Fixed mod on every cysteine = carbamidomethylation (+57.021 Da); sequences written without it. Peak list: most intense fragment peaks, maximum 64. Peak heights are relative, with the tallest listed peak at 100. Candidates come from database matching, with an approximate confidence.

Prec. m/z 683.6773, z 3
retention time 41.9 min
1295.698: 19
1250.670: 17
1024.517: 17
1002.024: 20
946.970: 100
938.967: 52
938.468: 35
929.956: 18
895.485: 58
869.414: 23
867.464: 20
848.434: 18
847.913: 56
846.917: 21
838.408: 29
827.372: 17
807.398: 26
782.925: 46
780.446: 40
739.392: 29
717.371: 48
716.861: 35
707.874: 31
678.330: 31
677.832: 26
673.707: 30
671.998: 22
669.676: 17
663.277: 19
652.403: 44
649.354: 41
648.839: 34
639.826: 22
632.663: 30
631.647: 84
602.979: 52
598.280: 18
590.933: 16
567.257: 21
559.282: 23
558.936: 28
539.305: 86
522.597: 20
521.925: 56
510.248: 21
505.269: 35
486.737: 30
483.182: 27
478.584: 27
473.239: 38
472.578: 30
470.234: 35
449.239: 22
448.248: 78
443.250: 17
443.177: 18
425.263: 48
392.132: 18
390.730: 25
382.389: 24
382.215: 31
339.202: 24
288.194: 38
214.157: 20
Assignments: 339.20 (b_3-H2O), 382.22 (y_6-NH3^2), 390.73 (y_6^2), 425.26 (y_3), 448.25 (y_7^2), 539.31 (y_4), 631.65 (y_16^3), 639.83 (y_11-NH3^2), 707.87 (y_12-H2O^2), 716.86 (y_12^2), 780.45 (y_6), 838.41 (y_14-NH3^2), 846.92 (y_14^2), 895.49 (y_7), 938.47 (y_16-NH3^2), 938.97 (y_16-NH3^2 iso1), 946.97 (y_16^2), 1024.52 (y_8)
ID: (carb)-ISIEMHGTLEDQLNHLR
Reliability: 0.85
Next best: none close
Modifications: carbamylation on the N-terminus | Chemical formula: C86H141N27O29S | Matched intensity: 39%

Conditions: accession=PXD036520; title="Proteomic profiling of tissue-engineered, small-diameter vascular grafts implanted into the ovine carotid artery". Species of origin: Ovis aries. Proteomic profiling of biodegradable small-diameter tissue-engineered vascular grafts explanted from the sheep carotid artery after long-term implantation, to find molecular signatures of graft remodelling or failure. Grafts are compared with intact contralateral carotid arteries from the same animals. Digestion was done with trypsin. These spectra were measured on timsTOF Pro.